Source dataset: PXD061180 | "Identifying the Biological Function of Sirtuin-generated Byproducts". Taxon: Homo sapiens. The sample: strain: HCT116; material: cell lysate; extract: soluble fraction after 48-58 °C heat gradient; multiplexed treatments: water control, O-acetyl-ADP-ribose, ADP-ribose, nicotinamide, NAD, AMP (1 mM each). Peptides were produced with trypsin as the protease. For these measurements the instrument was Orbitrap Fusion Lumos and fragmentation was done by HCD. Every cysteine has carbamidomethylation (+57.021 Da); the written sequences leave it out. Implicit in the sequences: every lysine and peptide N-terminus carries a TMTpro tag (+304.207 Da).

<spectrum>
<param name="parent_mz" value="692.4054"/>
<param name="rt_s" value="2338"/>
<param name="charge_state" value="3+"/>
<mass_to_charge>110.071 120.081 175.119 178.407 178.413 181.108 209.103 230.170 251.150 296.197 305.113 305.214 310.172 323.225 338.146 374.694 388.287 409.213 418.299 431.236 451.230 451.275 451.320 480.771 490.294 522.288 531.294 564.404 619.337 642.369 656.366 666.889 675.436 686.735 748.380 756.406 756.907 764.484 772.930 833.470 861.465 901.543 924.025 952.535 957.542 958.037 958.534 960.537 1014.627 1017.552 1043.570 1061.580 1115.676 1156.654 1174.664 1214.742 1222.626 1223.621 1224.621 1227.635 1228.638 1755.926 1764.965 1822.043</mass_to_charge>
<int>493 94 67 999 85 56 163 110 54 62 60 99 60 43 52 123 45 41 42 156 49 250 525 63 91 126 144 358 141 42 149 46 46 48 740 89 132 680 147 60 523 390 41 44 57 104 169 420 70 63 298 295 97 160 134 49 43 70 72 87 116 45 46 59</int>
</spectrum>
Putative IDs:
1. GQEEIVTLHAEIK (0.99)
Elemental formula: C80[13C]14H157N19[15N]4O28 | Theoretical neutral mass: 2074.1920 Da | Precursor error: +1.2 ppm | Backbone bonds with an ion: 10 of 12 | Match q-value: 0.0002 | Protein match: Uveal autoantigen with coiled-coil domains and ankyrin repeats (UACA, Q9BZF9) | Protein positions: 956-968 | Order not shown by the fragments: G1-Q2, A10-E11
Interpreted peaks:
b4 748.380
y4 764.484
y1 451.320
b5 861.465
immonium H 110.071
b6 960.537
y5 901.543
y2 564.404
b7-H2O 1043.570
b7 1061.580
y5²⁺ 451.275
int. HA 209.103
b8-H2O 1156.654
b9²⁺ 656.366
b3 619.337
b8 1174.664
b11²⁺ iso1 756.907
intact tag 305.214
y7 1115.676
b2 490.294
b11²⁺ 756.406
y6 1014.627
a5 833.470
int. HA-CO 181.108
int. LH 251.150
int. HAE 338.146
int. LHAE 451.230
y8 1214.742
precursor-NH3³⁺ 686.735
y3-H2O 675.436